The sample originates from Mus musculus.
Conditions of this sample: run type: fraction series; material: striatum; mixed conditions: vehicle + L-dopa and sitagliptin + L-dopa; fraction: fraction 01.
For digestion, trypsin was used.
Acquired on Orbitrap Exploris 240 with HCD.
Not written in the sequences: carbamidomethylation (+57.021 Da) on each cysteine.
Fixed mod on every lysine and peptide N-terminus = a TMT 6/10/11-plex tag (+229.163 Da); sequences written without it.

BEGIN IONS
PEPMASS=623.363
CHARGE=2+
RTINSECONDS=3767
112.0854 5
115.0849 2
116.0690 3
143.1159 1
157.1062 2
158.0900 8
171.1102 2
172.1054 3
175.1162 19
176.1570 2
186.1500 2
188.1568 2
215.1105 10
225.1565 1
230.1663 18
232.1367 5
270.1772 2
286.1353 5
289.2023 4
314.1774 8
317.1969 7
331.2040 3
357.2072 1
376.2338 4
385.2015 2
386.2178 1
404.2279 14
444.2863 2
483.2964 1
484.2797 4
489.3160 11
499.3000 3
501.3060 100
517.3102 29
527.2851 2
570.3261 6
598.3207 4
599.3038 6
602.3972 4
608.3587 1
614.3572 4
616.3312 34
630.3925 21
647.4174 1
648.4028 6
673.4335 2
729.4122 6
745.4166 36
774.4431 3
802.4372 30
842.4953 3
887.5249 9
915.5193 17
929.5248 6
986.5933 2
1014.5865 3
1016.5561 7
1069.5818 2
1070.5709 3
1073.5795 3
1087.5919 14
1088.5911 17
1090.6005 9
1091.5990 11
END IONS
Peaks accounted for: 112.0854 -> R-NH3 immonium; 143.1159 -> int GL-CO; 157.1062 -> y1-H2O; 158.0900 -> y1-NH3; 171.1102 -> int GL; 175.1162 -> y1; 215.1105 -> y2-NH3; 230.1663 -> cleaved tag; 232.1367 -> y2; 270.1772 -> int GLV; 286.1353 -> int IN(+0.98)G; 289.2023 -> a1; 314.1774 -> y3-NH3; 317.1969 -> b1; 331.2040 -> y3; 376.2338 -> a2; 385.2015 -> int N(+0.98)GLV; 386.2178 -> b2-H2O; 404.2279 -> b2; 444.2863 -> y4; 484.2797 -> y5-NH3; 489.3160 -> a3; 499.3000 -> b3-H2O; 501.3060 -> y5; 517.3102 -> b3; 599.3038 -> y6-NH3; 602.3972 -> a4; 614.3572 -> precursor-H2O++; 616.3312 -> y6; 630.3925 -> b4; 729.4122 -> y7; 745.4166 -> b5; 774.4431 -> a6; 802.4372 -> b6; 842.4953 -> y8; 887.5249 -> a7; 915.5193 -> b7; 929.5248 -> y9; 986.5933 -> a8; 1014.5865 -> b8
Rank 1: SSLIN(+0.98)GLVGR
Est. probability: 0.99
Mods: deamidation on N5; Elemental formula: C51[13C]4H97N14[15N]O17; Matched intensity: 81%; Taxon: Mus musculus